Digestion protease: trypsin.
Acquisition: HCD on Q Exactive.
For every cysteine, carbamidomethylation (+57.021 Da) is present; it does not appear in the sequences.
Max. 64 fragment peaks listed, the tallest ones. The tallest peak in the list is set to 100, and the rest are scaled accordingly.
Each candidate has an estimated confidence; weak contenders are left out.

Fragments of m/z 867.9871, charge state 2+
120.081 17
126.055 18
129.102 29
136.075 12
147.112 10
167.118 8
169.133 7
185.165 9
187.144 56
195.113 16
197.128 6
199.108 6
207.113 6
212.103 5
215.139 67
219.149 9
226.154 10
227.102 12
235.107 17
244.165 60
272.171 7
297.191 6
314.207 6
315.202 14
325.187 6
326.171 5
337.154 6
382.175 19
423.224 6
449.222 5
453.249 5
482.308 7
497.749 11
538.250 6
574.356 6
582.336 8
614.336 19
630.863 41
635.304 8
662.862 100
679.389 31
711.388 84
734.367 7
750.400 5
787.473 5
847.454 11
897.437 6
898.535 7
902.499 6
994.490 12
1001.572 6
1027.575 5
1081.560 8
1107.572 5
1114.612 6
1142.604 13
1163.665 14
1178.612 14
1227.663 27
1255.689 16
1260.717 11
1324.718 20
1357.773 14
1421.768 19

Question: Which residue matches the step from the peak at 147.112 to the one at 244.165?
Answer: The residue mass of proline (P) is 97.053, which matches the gap of 97.053.

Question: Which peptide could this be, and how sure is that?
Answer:
* TIVPPPEVDVIM(ox)IAPK	99%

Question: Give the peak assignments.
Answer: 129.102 [y1-H2O+], 147.112 [y1+], 167.118 [internal PP-CO], 187.144 [a2+], 195.113 [internal PP], 197.128 [b2-H2O+], 199.108 [internal PE-CO], 215.139 [b2+], 226.154 [y2-H2O+], 227.102 [internal PE], 244.165 [y2+], 297.191 [y3-H2O+], 314.207 [b3+], 315.202 [y3+], 326.171 [internal PEV], 423.224 [internal PPEV], 538.250 [internal PPEVD], 582.336 [y11-CH4SO++], 614.336 [y11++], 630.863 [y12-CH4SO++], 635.304 [internal PPPEVD], 662.862 [y12++], 679.389 [y13-CH4SO++], 711.388 [y13++], 787.473 [y7+], 902.499 [y8+], 1001.572 [y9+], 1163.665 [y11-CH4SO+], 1227.663 [y11+], 1260.717 [y12-CH4SO+], 1324.718 [y12+], 1357.773 [y13-CH4SO+], 1421.768 [y13+]